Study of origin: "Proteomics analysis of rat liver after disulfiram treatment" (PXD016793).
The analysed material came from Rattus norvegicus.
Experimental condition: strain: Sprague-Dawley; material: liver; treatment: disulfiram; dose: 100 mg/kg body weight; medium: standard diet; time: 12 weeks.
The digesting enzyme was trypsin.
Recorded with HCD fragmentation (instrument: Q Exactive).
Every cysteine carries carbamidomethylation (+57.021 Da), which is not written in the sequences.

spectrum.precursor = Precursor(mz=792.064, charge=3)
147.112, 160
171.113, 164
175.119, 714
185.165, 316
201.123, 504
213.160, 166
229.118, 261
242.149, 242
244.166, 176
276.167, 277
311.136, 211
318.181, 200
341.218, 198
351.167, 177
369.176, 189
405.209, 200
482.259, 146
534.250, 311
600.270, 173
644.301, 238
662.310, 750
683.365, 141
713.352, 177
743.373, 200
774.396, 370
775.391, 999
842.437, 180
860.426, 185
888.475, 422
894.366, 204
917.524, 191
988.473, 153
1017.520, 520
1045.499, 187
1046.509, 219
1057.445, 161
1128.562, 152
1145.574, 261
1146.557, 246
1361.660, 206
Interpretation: EVASLGSQLQDTQELLQEETR [99%]
Modified residues: none
Chemical formula: C98H164N28O40
Bonds covered: 12 of 20
From protein: Myosin heavy chain 11 (Myh11, A0A8I5ZNN9)
Taxon: Rattus norvegicus
Precursor neutral mass: 2373.170 Da
Marked peaks: 175.119 y1 +R | 276.167 y2 +T | 405.209 y3 +E | 534.250 y4 +E | 662.310 y5 +Q | 775.391 y6 +L | 888.475 y7 +L | 1017.520 y8 +E | 1145.574 y9 +Q | 1361.660 y11 +DT | 229.118 b2 +EV | 1128.562 b11 | 644.301 y5-H2O | 369.176 b4-H2O | 482.259 b5-H2O | 201.123 a2 | 171.113 int. VA | 242.149 int. QL